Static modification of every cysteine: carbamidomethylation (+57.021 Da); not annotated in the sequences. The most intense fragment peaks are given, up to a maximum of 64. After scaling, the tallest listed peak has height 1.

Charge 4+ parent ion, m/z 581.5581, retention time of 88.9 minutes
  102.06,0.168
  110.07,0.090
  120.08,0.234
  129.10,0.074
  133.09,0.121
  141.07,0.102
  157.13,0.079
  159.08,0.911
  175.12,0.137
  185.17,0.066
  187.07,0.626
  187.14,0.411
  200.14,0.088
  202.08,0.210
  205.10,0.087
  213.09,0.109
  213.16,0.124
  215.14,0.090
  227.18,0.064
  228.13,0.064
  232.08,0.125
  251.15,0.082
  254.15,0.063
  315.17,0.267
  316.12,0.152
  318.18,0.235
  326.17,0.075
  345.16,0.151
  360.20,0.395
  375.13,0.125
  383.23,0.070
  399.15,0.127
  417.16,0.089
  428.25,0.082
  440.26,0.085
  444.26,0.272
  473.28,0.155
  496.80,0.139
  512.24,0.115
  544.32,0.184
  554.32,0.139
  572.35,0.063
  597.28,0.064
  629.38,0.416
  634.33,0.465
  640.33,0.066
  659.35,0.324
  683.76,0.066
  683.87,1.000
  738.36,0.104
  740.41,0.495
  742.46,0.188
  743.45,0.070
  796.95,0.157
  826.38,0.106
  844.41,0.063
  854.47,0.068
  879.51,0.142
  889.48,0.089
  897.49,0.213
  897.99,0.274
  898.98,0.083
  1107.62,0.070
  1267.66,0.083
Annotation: 102.06 -> imm. E | 110.07 -> imm. H | 159.08 -> a2 | 175.12 -> y1 | 185.17 -> IV-CO internal | 187.07 -> b2 | 187.14 -> TI-CO internal | 200.14 -> NL-CO internal | 202.08 -> SN internal | 213.16 -> IV internal | 215.14 -> TI internal | 227.18 -> LI internal | 228.13 -> NL internal | 251.15 -> LH internal | 315.17 -> ISN internal | 316.12 -> b3 | 375.13 -> VCD internal | 399.15 -> b4-H2O | 417.16 -> b4 | 428.25 -> ISNL internal | 440.26 -> y8 2+ | 444.26 -> y4 | 496.80 -> y9 2+ | 512.24 -> b5-H2O | 554.32 -> y10 2+ | 572.35 -> y5 | 629.38 -> y6 | 634.33 -> y11 2+ | 683.87 -> y12 2+ | 740.41 -> y13 2+ | 742.46 -> y7 | 796.95 -> y14 2+ | 826.38 -> b8-H2O | 844.41 -> b8 | 879.51 -> y8 | 897.49 -> y16 2+ | 897.99 -> y16 2+ isotope | 1107.62 -> y10 | 1267.66 -> y11
Interpretation: DAETISNLIVCDLHLGKPTAR [99%]
Molecular formula: C99H167N29O33S
Calculated monoisotopic mass: 2322.2002 Da
Mass error: +1.3 ppm
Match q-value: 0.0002
Precursor neutral mass: 2322.203 Da
Residues the ladder does not order: D1-A2, S6-N7, P18-A20
Probable co-eluting peptide: ACIVFFDEVDAIGGAR (3+), giving 232.08 -> b2 | 345.16 -> b3 | 360.20 -> y4 | 473.28 -> y5 | 544.32 -> y6 | 659.35 -> y7 | 738.36 -> b6

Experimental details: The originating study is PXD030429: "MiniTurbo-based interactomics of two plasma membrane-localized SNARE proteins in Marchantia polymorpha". Species sampled: Marchantia polymorpha. Proteolysis: trypsin. Instrument: Q Exactive, HCD.